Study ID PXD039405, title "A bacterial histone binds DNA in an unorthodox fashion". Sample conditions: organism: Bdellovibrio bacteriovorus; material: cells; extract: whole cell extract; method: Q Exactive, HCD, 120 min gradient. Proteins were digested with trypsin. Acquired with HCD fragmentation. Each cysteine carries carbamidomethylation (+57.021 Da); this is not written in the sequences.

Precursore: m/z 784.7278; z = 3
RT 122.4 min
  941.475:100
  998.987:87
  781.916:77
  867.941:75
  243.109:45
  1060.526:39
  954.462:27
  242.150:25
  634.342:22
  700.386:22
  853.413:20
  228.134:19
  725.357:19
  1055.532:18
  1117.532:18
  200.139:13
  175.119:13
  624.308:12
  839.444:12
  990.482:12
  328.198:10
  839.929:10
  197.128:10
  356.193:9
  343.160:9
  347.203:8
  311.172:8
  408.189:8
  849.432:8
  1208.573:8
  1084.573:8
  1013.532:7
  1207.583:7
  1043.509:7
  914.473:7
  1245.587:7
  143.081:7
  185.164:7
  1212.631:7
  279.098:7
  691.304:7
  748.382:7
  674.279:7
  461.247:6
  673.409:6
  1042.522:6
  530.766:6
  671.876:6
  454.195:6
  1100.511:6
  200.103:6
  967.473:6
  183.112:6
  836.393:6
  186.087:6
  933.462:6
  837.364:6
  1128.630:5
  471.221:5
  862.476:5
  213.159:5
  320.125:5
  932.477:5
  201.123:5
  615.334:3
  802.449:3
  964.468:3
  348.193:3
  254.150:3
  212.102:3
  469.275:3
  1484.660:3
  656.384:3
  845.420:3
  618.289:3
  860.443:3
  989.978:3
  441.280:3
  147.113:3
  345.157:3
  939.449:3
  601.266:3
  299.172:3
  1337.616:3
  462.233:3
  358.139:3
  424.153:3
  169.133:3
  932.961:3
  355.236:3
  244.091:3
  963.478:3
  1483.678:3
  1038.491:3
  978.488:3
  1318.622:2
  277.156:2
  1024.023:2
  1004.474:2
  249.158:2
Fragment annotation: 175.12 = y1, 347.20 = y3, 673.41 = y6, 802.45 = y7, 615.33 = y11++, 671.88 = y12++, 700.39 = y13++, 781.92 = y14++, 867.94 = y16++, 941.48 = y17++, 998.99 = y18++, 1055.53 = y19++, 243.11 = b3, 356.19 = b4, 471.22 = b5, 618.29 = b6, 656.38 = y6-NH3, 914.47 = y8-NH3, 1013.53 = y9-NH3, 1084.57 = y10-NH3, 1212.63 = y11-NH3, 932.48 = y17-H2O++, 932.96 = y17-NH3++, 989.98 = y18-H2O++, 990.48 = y18-NH3++, 454.20 = b5-NH3, 601.27 = b6-NH3, 328.20 = a4, 186.09 = int AN, 200.10 = int QA, 200.14 = int NL-CO, 228.13 = int NL, 242.15 = int LQ, 299.17 = int ANL, 320.13 = int DFG, 343.16 = int NLD, 462.23 = int YGLQ, 933.46 = y17-NH3++ M+1
Peptide: GANLDFGDYGLQAVEEGRLTAR (confidence 0.99)
PTMs: none; Matched intensity: 60%; Bonds covered: 12 of 21; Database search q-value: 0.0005; Organism: Bdellovibrio bacteriovorus; Measured neutral mass: 2351.162 Da
Probably co-isolated: YDANNIYLAAQYTQTYNATR (3+, m/z 785.37): 279.10 = b2, 461.25 = y4, 624.31 = y5, 691.30 = b6, 725.36 = y6, 853.41 = y7, 954.46 = y8, 1038.49 = b9, 1117.53 = y9, 1245.59 = y10